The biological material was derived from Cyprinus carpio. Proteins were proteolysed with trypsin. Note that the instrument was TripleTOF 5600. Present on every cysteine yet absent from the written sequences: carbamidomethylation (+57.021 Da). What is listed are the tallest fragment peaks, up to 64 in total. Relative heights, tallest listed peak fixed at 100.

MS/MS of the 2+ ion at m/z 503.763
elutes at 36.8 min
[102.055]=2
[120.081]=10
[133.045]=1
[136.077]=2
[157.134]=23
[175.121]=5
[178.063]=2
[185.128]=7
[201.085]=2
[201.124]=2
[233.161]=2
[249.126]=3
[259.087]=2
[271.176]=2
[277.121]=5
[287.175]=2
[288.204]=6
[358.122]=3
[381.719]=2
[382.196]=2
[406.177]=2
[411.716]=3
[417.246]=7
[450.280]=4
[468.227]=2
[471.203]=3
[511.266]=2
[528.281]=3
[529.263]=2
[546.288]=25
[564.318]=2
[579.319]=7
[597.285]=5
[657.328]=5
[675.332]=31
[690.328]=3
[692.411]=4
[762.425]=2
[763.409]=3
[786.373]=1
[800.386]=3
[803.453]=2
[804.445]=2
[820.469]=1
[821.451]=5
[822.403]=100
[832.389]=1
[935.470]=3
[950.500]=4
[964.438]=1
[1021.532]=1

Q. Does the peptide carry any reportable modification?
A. The answer is no.

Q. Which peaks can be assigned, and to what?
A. 175.121: y1, 288.204: y2, 417.246: y3, 546.288: y4, 675.332: y5, 822.403: y6, 185.128: b2, 271.176: y2-NH3, 528.281: y4-H2O, 529.263: y4-NH3, 657.328: y5-H2O, 157.134: a2, 249.126: int FE-CO, 277.121: int FE, 102.055: Imm-E, 120.081: Imm-F

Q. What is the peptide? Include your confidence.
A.
#1 AIFEEELR: 99%